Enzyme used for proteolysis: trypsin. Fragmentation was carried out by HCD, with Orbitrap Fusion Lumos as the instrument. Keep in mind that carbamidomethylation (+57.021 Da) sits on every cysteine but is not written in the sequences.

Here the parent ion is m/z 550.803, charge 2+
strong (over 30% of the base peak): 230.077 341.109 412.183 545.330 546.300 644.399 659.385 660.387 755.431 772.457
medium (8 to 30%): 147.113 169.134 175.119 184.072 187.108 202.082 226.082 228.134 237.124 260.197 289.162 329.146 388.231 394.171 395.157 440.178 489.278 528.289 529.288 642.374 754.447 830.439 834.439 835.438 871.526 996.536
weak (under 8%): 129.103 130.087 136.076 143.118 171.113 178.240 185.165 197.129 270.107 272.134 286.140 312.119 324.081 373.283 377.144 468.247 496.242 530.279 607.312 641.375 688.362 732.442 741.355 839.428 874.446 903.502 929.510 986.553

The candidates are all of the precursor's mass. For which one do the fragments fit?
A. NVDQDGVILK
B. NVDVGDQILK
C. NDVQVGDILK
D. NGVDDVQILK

Candidate C, NDVQVGDILK.

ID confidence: secure, 99%
Fragment ions: 230.077 = b2 | 755.431 = y7-NH3 | 644.399 = y6 | 772.457 = y7 | 545.330 = y5 | 871.526 = y8 | 440.178 = b4-NH3 | 329.146 = b3 | 202.082 = a2 | 754.447 = y7-H2O | 147.113 = y1 | 260.197 = y2 | 373.283 = y3 | 129.103 = y1-H2O | 286.140 = internal GDI | 130.087 = y1-NH3 | 312.119 = b3-NH3 | 986.553 = y9